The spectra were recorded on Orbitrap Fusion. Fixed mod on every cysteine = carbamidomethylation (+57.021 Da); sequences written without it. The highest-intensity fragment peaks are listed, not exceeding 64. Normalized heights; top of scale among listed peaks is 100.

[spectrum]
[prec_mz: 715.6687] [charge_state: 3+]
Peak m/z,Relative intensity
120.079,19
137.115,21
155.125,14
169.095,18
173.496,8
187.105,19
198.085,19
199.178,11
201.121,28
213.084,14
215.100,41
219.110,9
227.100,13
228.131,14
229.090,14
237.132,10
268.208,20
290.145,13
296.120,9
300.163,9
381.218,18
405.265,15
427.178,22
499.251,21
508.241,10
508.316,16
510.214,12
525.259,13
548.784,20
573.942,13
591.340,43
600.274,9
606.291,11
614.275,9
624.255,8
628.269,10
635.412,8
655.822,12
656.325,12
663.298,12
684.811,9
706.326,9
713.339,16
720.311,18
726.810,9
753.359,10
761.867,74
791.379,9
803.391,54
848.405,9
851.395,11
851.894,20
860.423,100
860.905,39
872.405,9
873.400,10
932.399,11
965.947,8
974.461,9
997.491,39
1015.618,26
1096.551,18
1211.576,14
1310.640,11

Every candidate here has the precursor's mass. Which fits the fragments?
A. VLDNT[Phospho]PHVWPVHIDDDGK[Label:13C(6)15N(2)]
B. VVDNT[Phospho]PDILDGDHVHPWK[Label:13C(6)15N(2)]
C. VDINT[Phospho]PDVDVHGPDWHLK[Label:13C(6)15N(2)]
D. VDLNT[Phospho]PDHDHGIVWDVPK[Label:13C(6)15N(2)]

The answer is C, VDINT[Phospho]PDVDVHGPDWHLK[Label:13C(6)15N(2)]. Matched b and y fragment ions: 4 for A, 3 for B, 17 for C and 8 for D.

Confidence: 99%
Labelled peaks:
- 155.125: y1+
- 268.208: y2+
- 405.265: y3+
- 591.340: y4+
- 860.423: y7+
- 997.491: y8+
- 499.251: y8++
- 1096.551: y9+
- 548.784: y9++
- 1211.576: y10+
- 606.291: y10++
- 1310.640: y11+
- 655.822: y11++
- 713.339: y12++
- 761.867: y13++
- 965.947: y16++
- 215.100: b2+
- 137.115: y1-H2O+
- 753.359: y13-NH3++
- 803.391: y14-H3PO4++
- 974.461: y17-H3PO4++
- 525.259: b5-H3PO4+
- 187.105: a2+
- 213.084: internal-PD
- 228.131: internal-IN
- 237.132: internal-VH
- 427.178: internal-PDVD
- 663.298: internal-PDVDVH
- 656.325: y11++ M+1